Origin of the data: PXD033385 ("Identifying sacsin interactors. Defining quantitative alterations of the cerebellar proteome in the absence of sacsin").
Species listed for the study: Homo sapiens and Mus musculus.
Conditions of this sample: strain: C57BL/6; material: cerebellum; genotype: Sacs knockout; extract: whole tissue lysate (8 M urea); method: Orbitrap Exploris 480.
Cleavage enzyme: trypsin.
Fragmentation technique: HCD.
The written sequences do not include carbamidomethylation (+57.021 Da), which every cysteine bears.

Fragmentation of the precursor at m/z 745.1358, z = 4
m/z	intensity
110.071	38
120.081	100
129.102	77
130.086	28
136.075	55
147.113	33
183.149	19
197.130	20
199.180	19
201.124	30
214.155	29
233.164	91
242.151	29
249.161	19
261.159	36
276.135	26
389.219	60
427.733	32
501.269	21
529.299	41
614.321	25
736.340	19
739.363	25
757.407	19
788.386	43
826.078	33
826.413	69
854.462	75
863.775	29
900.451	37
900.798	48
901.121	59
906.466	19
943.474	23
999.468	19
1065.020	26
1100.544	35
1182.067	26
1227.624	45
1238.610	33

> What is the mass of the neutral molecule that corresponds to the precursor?
It is 2976.514 Da, since (m/z − 1.00728) × 4 gives that value.

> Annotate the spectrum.
y1+ (147.113), y5+ (529.299), y7+ (757.407), y8+ (854.462), y8++ (427.733), y9++ (501.269), y11+ (1227.624), y11++ (614.321), y17++ (943.474), y19++ (1065.020), y20++ (1100.544), y21++ (1182.067), y21+++ (788.386), y22++ (1238.610), y22+++ (826.078), y23+++ (863.775), y24+++ (906.466), b2+ (261.159), b3+ (389.219), y1-H2O+ (129.102), y1-NH3+ (130.086), a2+ (233.164), int. PV (197.130), int. QI-CO (214.155), int. QI (242.151), int. FQ (276.135), immonium F (120.081), immonium Y (136.075), y22+++ M+1 (826.413)

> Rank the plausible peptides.
IFQILYANEGESKKEPEFPVEPVGEK - 99%

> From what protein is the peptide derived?
Rho-associated protein kinase 2 (Rock2, P70336, Mus musculus), residues 1227 to 1252.

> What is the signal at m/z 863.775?
Assignment for m/z 863.775: y23+++, i.e. the last 23 residues (ILYANEGESKKEPEFPVEPVGEK), charge 3+.